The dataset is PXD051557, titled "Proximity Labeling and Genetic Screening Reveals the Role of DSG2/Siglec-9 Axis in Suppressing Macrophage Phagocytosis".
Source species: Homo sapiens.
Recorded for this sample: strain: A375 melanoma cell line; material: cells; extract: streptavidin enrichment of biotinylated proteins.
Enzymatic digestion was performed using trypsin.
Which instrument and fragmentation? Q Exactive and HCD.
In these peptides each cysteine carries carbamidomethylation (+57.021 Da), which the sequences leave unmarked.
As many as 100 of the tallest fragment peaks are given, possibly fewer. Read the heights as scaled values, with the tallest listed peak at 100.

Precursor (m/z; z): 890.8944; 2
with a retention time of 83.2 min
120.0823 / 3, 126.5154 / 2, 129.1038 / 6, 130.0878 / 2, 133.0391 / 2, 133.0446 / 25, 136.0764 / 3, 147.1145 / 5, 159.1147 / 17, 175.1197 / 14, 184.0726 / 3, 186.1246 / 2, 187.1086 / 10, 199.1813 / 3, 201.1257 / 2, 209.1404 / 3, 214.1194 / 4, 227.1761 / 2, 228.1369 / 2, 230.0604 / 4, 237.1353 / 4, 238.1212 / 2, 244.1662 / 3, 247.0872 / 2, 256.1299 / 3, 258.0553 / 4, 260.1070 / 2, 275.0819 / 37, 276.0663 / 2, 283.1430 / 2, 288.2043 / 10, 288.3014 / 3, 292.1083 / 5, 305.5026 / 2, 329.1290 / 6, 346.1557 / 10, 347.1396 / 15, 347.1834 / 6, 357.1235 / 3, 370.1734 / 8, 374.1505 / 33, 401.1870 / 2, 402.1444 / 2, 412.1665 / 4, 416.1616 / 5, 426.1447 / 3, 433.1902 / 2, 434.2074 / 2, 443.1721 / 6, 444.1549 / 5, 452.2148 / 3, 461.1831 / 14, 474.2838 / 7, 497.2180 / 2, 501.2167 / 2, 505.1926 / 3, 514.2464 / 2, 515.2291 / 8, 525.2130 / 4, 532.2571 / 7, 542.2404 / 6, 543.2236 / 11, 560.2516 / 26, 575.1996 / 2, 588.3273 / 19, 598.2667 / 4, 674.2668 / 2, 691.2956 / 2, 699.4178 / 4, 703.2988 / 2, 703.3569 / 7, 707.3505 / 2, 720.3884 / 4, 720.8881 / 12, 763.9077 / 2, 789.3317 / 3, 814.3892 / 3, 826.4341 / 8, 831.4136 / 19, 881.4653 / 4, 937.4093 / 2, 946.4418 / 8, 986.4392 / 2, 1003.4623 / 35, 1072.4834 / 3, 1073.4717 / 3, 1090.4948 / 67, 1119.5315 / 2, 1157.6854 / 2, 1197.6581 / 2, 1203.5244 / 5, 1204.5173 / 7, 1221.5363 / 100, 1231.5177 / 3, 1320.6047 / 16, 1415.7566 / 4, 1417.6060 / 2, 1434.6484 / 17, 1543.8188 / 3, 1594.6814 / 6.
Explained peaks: y1 175.1197, y2 288.2043, y3 474.2838, y4 588.3273, y5 703.3569, y6 831.4136, y7 946.4418, y8 1003.4623, y9 1090.4948, y10 1221.5363, y11 1320.6047, y12 1434.6484, y13 1594.6814, b2 187.1086, b3 347.1396, b4 461.1831, b5 560.2516, b6 691.2956, y6-17 814.3892, y8-17 986.4392, y9-18 1072.4834, y9-17 1073.4717, y10-18 1203.5244, y10-17 1204.5173, y13-17(2+) 789.3317, b3-18 329.1290, b4-18 443.1721, b4-17 444.1549, b5-18 542.2404, b5-17 543.2236, b6-17 674.2668, a2 159.1147, a4 433.1902, a5 532.2571, int. NV-28 186.1246, int. NV 214.1194, int. CN-28 247.0872, int. VC 260.1070, int. CN 275.0819, int. VCN 374.1505, int. CNVM 505.1926, immonium C(cam) 133.0446
Potential peptides:
* SVCNVMSGDQDNWLR, probability 0.99
Mods: only the fixed ones
Precursor mass error: +4.1 ppm
Backbone bonds with an ion: 13 of 14
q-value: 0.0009
From protein: Ephrin type-A receptor 2 (EPHA2, P29317)
Species: Homo sapiens
Neutral mass: 1779.774 Da